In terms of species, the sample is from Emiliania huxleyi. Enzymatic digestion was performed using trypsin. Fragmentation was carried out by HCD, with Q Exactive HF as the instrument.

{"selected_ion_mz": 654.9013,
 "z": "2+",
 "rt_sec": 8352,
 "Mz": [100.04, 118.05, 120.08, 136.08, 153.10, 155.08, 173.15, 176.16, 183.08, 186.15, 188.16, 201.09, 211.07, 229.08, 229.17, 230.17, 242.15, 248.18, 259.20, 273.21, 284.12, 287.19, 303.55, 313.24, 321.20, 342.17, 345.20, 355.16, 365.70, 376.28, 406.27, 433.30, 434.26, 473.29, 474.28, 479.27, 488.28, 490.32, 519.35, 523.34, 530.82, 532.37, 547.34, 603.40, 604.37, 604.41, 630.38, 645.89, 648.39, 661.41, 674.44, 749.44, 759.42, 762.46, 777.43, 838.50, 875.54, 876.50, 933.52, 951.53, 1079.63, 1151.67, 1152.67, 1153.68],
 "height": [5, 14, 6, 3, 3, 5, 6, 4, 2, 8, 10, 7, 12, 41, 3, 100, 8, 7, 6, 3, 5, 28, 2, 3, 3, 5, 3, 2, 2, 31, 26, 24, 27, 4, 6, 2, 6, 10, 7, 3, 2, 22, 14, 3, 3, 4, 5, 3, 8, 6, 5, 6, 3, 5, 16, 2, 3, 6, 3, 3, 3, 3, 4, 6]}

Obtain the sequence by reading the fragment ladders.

Taking the precursor at m/z 654.9013 with its charge of 2+, we get a neutral mass of 1307.788 Da.

y series, C-terminal residue first, counted from water plus a proton (19.018):
y1 376.28: +357.26 = K(+229.16)
y2 433.30: +57.02 = G
y3 532.37: +99.07 = V
y4 661.41: +129.04 = E
y5 762.46: +101.05 = T
y6 875.54: +113.08 = L/I
Beyond the last y ion, up to the whole peptide (MH+): 433.26 = a gap consistent with F + G, after taking off the terminal +229.16

The b ions, taken from the N-terminus, build up from a proton (1.007):
b1 287.19: +286.18 = G with the terminal +229.16
b2 434.26: +147.07 = F
b3 547.34: +113.08 = L/I
b4 648.39: +101.05 = T
b5 777.43: +129.04 = E
b6 876.50: +99.07 = V
b7 933.52: +57.02 = G
What remains between the final b ion and the whole peptide (MH+, less water)? 357.26 = K(+229.16)

Assigned peptide (tmt)-GFLTEVGK(tmt), theoretical mass 1307.785 Da. The ladders do not distinguish L from I.

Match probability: 99%
Ion assignments: immonium F = 120.08; tag ion = 230.17; a1+ = 259.20; b1+ = 287.19; y1+ = 376.28; a2+ = 406.27; y2+ = 433.30; b2+ = 434.26; a3+ = 519.35; y3+ = 532.37; b3+ = 547.34; b4-H2O+ = 630.38; precursor-H2O++ = 645.89; b4+ = 648.39; y4+ = 661.41; a5+ = 749.44; b5-H2O+ = 759.42; y5+ = 762.46; b5+ = 777.43; y6+ = 875.54; b6+ = 876.50; b7+ = 933.52